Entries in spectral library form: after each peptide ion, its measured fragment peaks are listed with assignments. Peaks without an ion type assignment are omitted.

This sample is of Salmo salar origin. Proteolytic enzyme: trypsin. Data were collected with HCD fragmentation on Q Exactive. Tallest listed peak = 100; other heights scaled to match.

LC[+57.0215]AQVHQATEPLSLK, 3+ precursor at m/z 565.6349
(110.072 100) [immonium H]
(147.113 99) [y1]
(557.366 93) [y5]
(129.103 89) [y1-H2O]
(562.312 60) [y10^2]
(130.087 58) [y1-NH3]
(711.392 54) [y13^2]
(274.122 52) [b2]
(347.229 52) [y3]
(360.133 45) [internal-C[+57.0215]AQ]
(858.488 44) [y8]
(791.407 44) [y14^2]
(1123.617 38) [y10]
(260.197 32) [y2]
(246.128 31) [a2]
(986.552 31) [y9]
(280.166 30) [internal-PLS-H2O]
(101.071 28) [immonium Q]
(787.456 27) [y7]
(298.177 25) [internal-PLS]
(133.043 24) [immonium C(cam)]
(436.232 19) [internal-AQVH]
(365.195 18) [internal-QVH]
(969.528 14) [y9-NH3]
How sure: confident

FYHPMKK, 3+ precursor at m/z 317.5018
(120.081 100) [immonium F]
(129.102 29) [y1-H2O]
(301.130 28) [internal-YH]
(110.072 27) [immonium H]
(503.301 19) [y4]
(273.134 12) [internal-YH-CO]
(136.076 10) [immonium Y]
(275.208 9) [y2]
(147.113 8) [y1]
(130.086 7) [y1-NH3]
(229.100 6) [internal-PM]
(201.106 6) [internal-PM-CO]
(357.196 6) [internal-PMK]
(260.143 5) [internal-MK]
(252.154 4) [y4^2]
(320.684 4) [y5^2]
(257.198 4) [y2-H2O]
(406.249 3) [y3]
(402.215 2) [y6^2]
(485.290 2) [y4-H2O]
(283.145 2) [a2]
(235.118 2) [internal-HP]
(448.198 2) [b3]
(430.187 1) [b3-H2O]
How sure: confident